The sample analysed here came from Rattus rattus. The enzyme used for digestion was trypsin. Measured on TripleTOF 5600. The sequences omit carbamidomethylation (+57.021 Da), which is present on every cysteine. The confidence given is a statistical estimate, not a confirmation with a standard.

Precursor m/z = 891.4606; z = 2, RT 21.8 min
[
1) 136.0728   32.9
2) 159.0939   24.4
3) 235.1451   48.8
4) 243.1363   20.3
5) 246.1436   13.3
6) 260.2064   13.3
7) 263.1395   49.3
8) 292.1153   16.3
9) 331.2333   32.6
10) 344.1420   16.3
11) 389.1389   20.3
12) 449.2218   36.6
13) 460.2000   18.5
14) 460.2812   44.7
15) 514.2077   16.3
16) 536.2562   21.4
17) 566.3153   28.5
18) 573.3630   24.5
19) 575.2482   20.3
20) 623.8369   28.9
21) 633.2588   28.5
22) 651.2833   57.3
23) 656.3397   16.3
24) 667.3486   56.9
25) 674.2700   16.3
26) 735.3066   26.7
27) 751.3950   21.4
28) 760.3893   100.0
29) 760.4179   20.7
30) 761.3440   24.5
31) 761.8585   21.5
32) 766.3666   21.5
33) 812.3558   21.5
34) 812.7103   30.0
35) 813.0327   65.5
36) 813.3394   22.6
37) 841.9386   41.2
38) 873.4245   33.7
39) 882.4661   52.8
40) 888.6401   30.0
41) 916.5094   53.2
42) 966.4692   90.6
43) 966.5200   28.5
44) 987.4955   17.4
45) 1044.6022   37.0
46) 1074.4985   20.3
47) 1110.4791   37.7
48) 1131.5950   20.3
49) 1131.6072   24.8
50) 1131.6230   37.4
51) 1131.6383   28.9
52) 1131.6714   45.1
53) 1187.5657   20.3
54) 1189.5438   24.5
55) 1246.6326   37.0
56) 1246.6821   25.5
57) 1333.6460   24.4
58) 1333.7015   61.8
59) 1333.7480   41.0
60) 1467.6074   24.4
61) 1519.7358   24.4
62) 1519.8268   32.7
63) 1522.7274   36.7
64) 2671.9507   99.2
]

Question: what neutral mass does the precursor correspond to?
Result 1780.907 Da; calc: (m/z − 1.00728) × 2.

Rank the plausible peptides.
VYWSDSKEDVIEAIK
Estimated confidence: very strong
Close rivals: nothing close

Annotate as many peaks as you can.
760.3893: y13++
1333.7015: y12
651.2833: b5
667.3486: y12++
916.5094: y8
263.1395: b2
235.1451: a2
460.2812: y4
1110.4791: b9
1131.6230: y10
1044.6022: y9
1246.6326: y11
1522.7274: b13
449.2218: b3
136.0728: Imm-Y
331.2333: y3
623.8369: y11++
566.3153: y10++
633.2588: b5-H2O
573.3630: y5
159.0939: Imm-W
1519.7358: y13
761.8585: b13++
536.2562: b4
751.3950: y13-H2O++
243.1363: internal IE

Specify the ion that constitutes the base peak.
That peak, m/z 760.3893, is y13++: the last 13 residues (WSDSKEDVIEAIK), charge 2+.

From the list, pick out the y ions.
y3, y4, y5, y8, y9, y10, y11, y12 and y13.

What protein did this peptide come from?
Low-density lipoprotein receptor-related protein 2 (Lrp2, P98158, Rattus norvegicus), residues 4246 to 4260 (not unique: other genes encoding it, 1).

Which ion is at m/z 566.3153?
The peak at m/z 566.3153 belongs to y10++, i.e. the last 10 residues (SKEDVIEAIK), charge 2+.